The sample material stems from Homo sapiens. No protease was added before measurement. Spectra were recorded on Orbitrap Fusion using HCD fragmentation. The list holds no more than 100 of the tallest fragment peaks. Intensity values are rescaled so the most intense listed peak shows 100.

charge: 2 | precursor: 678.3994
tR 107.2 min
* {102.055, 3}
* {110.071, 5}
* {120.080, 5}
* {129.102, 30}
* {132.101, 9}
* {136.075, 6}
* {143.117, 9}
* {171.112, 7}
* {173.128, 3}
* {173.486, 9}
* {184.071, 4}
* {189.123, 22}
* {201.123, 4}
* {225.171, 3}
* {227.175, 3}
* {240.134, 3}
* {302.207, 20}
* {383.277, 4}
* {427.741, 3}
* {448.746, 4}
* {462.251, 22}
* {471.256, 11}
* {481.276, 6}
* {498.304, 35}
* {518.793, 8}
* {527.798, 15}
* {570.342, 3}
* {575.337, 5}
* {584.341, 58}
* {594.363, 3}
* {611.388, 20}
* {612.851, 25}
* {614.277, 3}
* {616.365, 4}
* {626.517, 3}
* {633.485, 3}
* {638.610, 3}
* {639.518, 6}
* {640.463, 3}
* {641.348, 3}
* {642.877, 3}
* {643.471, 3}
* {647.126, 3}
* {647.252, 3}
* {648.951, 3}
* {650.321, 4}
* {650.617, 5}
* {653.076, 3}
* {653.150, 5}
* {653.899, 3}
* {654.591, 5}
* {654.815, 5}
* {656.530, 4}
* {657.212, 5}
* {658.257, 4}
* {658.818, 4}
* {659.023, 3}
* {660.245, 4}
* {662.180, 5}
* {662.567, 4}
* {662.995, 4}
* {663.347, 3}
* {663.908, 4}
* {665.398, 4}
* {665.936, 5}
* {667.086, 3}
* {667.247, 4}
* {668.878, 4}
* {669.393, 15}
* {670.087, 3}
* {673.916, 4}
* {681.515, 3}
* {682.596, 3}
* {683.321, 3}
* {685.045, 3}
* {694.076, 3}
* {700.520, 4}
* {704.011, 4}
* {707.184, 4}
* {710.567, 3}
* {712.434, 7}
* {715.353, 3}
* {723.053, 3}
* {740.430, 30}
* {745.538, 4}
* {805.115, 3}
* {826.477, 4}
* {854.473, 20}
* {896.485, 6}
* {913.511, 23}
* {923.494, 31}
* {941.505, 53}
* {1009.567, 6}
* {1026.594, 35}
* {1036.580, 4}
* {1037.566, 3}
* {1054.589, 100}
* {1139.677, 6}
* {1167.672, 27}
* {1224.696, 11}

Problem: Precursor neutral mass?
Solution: It is 1354.784 Da, since (m/z − 1.00728) × 2 gives that value.

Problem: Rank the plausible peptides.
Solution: RLLDLENSLLGL, probability 0.99

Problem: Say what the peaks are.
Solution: imm. E = 102.055, y(1) = 132.101, y(2)-H2O = 171.112, internal SL-CO = 173.128, y(2) = 189.123, internal SL = 201.123, internal LL = 227.175, y(3) = 302.207, b(3) = 383.277, b(7) 2+ = 427.741, b(8)-H2O 2+ = 462.251, b(8) 2+ = 471.256, b(4)-NH3 = 481.276, b(4) = 498.304, b(9)-H2O 2+ = 518.793, b(9) 2+ = 527.798, b(10)-H2O 2+ = 575.337, b(10) 2+ = 584.341, b(5)-NH3 = 594.363, b(5) = 611.388, b(11) 2+ = 612.851, y(6) = 616.365, p-H2O 2+ = 669.393, a(6) = 712.434, b(6) = 740.430, a(7) = 826.477, b(7) = 854.473, a(8) = 913.511, b(8)-H2O = 923.494, b(8) = 941.505, a(9) = 1026.594, b(9)-H2O = 1036.580, b(9)-NH3 = 1037.566, b(9) = 1054.589, a(10) = 1139.677, b(10) = 1167.672, b(11) = 1224.696

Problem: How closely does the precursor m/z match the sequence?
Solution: The calculated m/z is 678.3983, so the error is +1.6 ppm.

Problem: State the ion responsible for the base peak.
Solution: The annotation at m/z 1054.589 is b(9), which stands for the first 9 residues (RLLDLENSL), charge 1+.

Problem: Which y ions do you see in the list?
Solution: y1, y2, y3 and y6.

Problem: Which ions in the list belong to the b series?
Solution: b3, b4, b5, b6, b7, b8, b9, b10 and b11.